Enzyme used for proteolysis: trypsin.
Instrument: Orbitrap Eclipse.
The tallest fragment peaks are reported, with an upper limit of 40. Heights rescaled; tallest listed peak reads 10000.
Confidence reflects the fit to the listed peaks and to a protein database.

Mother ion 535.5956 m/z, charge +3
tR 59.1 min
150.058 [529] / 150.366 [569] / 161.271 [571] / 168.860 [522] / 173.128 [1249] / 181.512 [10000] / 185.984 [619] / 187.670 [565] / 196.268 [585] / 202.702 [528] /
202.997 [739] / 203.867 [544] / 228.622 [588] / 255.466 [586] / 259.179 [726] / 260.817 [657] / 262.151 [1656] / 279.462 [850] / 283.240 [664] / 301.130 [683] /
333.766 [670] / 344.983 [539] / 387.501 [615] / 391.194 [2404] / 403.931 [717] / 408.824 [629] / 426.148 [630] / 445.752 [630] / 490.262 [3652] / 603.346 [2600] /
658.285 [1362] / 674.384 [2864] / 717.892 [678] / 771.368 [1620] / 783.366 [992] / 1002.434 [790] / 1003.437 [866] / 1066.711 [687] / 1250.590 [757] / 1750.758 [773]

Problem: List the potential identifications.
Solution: YHIEDLC[+57.0215]ALVESR
Conf.: secure

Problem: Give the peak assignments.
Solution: 262.151 y2, 301.130 b2, 391.194 y3, 490.262 y4, 603.346 y5, 658.285 b5, 674.384 y6, 771.368 b6, 1002.434 b8, 1003.437 b8 iso1

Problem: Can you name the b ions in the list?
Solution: b2, b5, b6 and b8.